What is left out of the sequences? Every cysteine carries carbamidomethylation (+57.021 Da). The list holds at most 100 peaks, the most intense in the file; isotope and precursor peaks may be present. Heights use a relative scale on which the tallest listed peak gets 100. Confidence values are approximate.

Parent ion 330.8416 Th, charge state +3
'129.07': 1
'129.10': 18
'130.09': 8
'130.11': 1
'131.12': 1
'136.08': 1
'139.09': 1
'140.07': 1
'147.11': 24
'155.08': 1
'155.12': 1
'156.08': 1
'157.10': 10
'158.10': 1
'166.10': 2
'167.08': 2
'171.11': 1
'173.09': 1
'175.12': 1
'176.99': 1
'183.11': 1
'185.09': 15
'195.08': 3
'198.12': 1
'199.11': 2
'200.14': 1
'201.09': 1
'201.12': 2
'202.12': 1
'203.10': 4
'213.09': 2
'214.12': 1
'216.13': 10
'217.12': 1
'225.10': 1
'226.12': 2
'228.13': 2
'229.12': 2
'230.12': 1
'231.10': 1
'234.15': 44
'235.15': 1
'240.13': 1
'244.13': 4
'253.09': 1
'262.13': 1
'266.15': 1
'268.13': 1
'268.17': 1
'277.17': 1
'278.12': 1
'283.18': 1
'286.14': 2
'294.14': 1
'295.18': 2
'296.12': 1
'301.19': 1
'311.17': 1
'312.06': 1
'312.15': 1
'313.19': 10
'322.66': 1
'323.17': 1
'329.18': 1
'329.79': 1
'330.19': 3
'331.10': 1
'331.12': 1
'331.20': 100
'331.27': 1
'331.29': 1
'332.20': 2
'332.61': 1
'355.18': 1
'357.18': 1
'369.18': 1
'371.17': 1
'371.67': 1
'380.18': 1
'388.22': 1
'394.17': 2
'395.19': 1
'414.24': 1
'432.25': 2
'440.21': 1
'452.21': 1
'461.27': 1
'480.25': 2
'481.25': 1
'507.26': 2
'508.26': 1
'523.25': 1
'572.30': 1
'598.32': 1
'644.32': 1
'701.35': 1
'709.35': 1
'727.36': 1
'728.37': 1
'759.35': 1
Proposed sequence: AGVETTTPSK, probability 99%
Modified residues: none
Chemical formula: C41H71N11O17
Mass error: +0.0 ppm
Backbone bonds with an ion: 7 of 9
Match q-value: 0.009
Observed mass: 989.503 Da
Residues the ladder does not order: A1-G2
Ions assigned: {"129.07": "b2", "129.10": "y1-H2O", "130.09": "y1-NH3", "130.11": "y1-H2O iso1", "147.11": "y1", "157.10": "y3-H2O(2+)", "166.10": "y3(2+)", "167.08": "int PS-H2O", "171.11": "int TP-CO", "185.09": "int PS", "199.11": "int TP", "200.14": "a3", "201.12": "int VE-CO", "203.10": "int TT", "213.09": "int ET-H2O", "216.13": "y2-H2O", "217.12": "y2-NH3", "228.13": "b3", "229.12": "int VE", "231.10": "int ET", "234.15": "y2", "235.15": "y2 iso1", "268.13": "int GVE-H2O", "286.14": "int GVE", "313.19": "y3-H2O", "329.18": "a4", "357.18": "b4", "414.24": "y4-H2O", "432.25": "y4", "440.21": "b5-H2O"}

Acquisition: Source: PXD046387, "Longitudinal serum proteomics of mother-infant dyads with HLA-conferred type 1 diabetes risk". The sample originates from Homo sapiens. Recorded for this sample: material: cord blood serum; clinical group: HLA-conferred type 1 diabetes risk; time: birth. Cleaved with trypsin. Peptides were fragmented with HCD and the spectra were recorded on Q Exactive HF.